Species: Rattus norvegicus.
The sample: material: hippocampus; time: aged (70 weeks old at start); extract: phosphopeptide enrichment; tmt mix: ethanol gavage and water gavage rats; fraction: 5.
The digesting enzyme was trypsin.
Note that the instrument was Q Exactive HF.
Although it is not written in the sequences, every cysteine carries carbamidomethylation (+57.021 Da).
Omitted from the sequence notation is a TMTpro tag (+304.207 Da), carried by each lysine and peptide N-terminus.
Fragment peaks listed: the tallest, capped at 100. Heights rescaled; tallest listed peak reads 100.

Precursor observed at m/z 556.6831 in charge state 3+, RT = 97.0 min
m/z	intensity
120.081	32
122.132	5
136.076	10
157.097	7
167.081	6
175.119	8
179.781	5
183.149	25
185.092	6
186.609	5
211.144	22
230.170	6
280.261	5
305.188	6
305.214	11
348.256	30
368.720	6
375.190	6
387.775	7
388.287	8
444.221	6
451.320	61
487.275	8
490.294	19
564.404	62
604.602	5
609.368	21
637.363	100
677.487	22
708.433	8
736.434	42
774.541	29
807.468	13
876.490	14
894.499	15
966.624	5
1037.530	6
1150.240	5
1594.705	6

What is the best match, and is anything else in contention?
GAGFVASPLLK [confident]

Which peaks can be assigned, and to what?
120.081	Imm-F
157.097	int. SP-28
167.081	int. SP-18
183.149	int. PL-28
185.092	int. SP
211.144	int. PL
305.214	whole tag
387.775	y4^2
451.320	y1
490.294	b3
564.404	y2
609.368	a4
637.363	b4
677.487	y3
708.433	a5
736.434	b5
774.541	y4
807.468	b6
876.490	b7-18
894.499	b7

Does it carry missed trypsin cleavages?
None were missed.

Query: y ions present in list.
y1, y2, y3 and y4.

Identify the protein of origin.
Arylsulfatase B (Arsb, P50430), residues 323 to 333.